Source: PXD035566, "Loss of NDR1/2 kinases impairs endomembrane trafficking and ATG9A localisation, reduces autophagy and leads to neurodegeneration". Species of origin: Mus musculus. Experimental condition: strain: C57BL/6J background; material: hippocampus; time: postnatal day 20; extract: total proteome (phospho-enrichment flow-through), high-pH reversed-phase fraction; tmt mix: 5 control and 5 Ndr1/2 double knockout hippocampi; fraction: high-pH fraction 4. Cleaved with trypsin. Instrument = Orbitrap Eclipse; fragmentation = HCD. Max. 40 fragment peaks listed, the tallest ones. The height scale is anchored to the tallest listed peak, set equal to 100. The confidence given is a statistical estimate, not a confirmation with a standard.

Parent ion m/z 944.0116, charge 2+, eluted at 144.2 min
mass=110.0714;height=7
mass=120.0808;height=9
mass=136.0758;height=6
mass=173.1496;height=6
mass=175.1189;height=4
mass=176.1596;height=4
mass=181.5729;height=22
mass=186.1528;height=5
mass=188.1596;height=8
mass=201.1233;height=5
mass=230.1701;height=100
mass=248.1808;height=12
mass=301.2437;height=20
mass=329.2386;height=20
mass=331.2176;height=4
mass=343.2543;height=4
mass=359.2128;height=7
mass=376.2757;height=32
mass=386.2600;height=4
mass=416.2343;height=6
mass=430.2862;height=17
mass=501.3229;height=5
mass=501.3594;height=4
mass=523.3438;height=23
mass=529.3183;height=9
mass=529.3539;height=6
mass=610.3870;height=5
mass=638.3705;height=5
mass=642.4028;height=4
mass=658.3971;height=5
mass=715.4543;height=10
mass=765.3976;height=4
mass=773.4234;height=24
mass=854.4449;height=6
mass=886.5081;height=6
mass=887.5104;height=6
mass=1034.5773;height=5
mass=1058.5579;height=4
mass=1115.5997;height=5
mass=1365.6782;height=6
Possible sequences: {"(+229.16)-VTVEDLFSEDFK(+229.16)": "99%"}
Elemental formula: C81[13C]8H137N15[15N]2O27
Theoretical neutral mass: 1886.0079 Da
Precursor error: +0.4 ppm
Bond coverage: 10 of 11
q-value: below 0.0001
Residues whose order the peaks leave open: S8-E9
Interpreted peaks: 230.17 whole tag, 376.28 y1+, 773.42 b5+, 523.34 y2+, 301.24 a1+, 329.24 b1+, 430.29 b2+, 120.08 imm F, 529.35 b3+, 887.51 b6+ isotope, 886.51 b6+, 854.44 y5+, 638.37 y3+, 658.40 b4+, 501.36 a3+